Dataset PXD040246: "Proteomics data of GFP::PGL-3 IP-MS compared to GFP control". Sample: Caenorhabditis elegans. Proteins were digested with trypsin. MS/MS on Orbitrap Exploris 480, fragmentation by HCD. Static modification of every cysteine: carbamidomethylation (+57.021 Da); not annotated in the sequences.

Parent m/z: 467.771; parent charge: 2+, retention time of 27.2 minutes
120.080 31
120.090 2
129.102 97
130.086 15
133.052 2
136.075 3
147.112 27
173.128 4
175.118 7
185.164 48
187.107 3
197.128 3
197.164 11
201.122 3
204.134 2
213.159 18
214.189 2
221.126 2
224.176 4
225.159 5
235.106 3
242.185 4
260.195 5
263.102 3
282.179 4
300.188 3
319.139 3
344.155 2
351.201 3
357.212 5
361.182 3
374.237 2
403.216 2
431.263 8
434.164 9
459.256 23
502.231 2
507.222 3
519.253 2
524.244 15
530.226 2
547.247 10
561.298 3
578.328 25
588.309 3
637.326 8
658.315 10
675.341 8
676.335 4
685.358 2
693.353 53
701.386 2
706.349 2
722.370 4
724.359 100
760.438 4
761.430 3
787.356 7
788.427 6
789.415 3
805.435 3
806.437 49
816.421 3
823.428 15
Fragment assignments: 147.112 [y1] | 260.195 [y2] | 374.237 [y3] | 431.263 [y4] | 578.328 [y5] | 693.353 [y6] | 806.437 [y7] | 242.185 [b2] | 357.212 [b3] | 561.298 [b5] | 675.341 [b6] | 788.427 [b7] | 129.102 [y1-H2O] | 130.086 [y1-NH3] | 789.415 [y7-NH3] | 224.176 [b2-H2O] | 225.159 [b2-NH3] | 658.315 [b6-NH3] | 214.189 [a2] | 459.256 [p-NH3(2+)] | 235.106 [DF-CO internal] | 263.102 [DF internal] | 319.139 [FGN internal] | 434.164 [DFGN internal] | 120.080 [immonium F]
Rank 1: KLDFGNIK (firm)
Explained intensity: 55%; Bonds covered: 7 of 7; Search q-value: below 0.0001; Protein: tRNA (32-2'-O)-methyltransferase regulator THADA (CELE_Y92H12A.5, W6RTG0); Location: 528-535; Taxon: Caenorhabditis elegans; Order not shown by the fragments: none